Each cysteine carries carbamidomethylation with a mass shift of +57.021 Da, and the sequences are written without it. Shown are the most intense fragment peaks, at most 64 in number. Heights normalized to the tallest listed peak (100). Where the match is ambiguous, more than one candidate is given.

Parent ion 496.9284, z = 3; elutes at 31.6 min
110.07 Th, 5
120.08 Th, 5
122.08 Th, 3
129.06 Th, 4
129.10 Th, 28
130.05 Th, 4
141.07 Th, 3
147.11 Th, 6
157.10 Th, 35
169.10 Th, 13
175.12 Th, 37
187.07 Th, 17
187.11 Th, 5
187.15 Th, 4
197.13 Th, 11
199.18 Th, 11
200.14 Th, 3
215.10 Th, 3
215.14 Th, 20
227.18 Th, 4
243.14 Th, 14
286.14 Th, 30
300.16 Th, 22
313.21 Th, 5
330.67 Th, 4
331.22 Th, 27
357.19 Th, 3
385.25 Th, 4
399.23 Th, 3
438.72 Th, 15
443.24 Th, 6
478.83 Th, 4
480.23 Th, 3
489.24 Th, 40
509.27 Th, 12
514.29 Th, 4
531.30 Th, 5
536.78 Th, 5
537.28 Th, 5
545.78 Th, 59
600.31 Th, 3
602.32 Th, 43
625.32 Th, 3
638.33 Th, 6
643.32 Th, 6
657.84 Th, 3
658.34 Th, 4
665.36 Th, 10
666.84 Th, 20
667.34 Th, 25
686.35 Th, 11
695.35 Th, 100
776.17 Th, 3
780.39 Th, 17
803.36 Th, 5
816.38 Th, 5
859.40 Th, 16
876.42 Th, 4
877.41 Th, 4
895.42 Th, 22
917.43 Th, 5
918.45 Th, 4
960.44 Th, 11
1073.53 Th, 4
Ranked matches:
- VGEIITSEEAERR: confident
Elemental formula: C61H105N19O24
Calculated monoisotopic mass: 1487.7580 Da
Intensity explained: 80%
Residues whose order the peaks leave open: S7-E8, A10-E11
Assigned peaks: 129.10 a2+; 157.10 b2+; 175.12 y1+; 187.07 GE internal; 187.15 IT-CO internal; 197.13 IT-H2O internal; 199.18 II-CO internal; 215.14 IT internal; 227.18 II internal; 243.14 EI internal; 286.14 b3+; 300.16 GEI internal; 313.21 y2-H2O+; 330.67 y5++; 331.22 y2+; 357.19 AER internal; 399.23 b4+; 438.72 y7++; 443.24 y3-NH3+; 480.23 y8-H2O++; 489.24 y8++; 531.30 y4+; 536.78 y9-H2O++; 537.28 y9-H2O++ isotope; 545.78 y9++; 602.32 y10++; 643.32 y5-NH3+; 657.84 b12++; 658.34 b12++ isotope; 666.84 y11++; 667.34 y11++ isotope; 686.35 y12-H2O++; 695.35 y12++; 859.40 y7-NH3+; 876.42 y7+; 960.44 y8-NH3+; 1073.53 y9-NH3+

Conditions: The biological source of the sample is Homo sapiens. Dissociation method: HCD.